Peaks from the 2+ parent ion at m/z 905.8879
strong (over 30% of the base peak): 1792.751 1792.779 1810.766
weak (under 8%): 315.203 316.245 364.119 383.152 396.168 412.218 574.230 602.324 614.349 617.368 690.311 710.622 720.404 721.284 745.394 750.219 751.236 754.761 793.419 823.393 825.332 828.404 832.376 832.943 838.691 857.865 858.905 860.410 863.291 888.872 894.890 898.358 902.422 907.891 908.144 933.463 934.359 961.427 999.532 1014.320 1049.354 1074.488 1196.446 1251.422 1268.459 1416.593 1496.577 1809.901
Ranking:
1. QHEEY[Phospho]IADMALDPAK | 0.90
Mods: phosphorylation on Y5; Molecular formula: C75H116N19O29PS; Matched intensity: 31%; Bond coverage: 6 of 14; Protein: WD repeat-containing protein 55 (WDR55, Q9H6Y2); Position in protein: 166-180; Neutral mass: 1809.761 Da; Residues whose order the peaks leave open: Q1-E3, E4-A7, L11-D12, P13-K15
Matched peaks:
y3 315.203
y4-H2O 412.218
y6 614.349
y7 745.394
b5-NH3 750.219
y8 860.410
b6-NH3 863.291
b8-NH3 1049.354
b10-NH3 1251.422
b10 1268.459
y12 1416.593
b12 1496.577
parent 1810.766

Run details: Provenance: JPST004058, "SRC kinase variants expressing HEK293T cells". Material from Homo sapiens was analysed. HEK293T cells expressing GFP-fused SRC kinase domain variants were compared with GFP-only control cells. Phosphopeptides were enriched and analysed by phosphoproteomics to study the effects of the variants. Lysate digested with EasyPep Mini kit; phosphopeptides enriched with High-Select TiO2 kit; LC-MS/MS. Recorded for this sample: strain: HEK293T; material: cell lysate; extract: TiO2 phosphopeptide enrichment. Proteins were proteolysed with trypsin.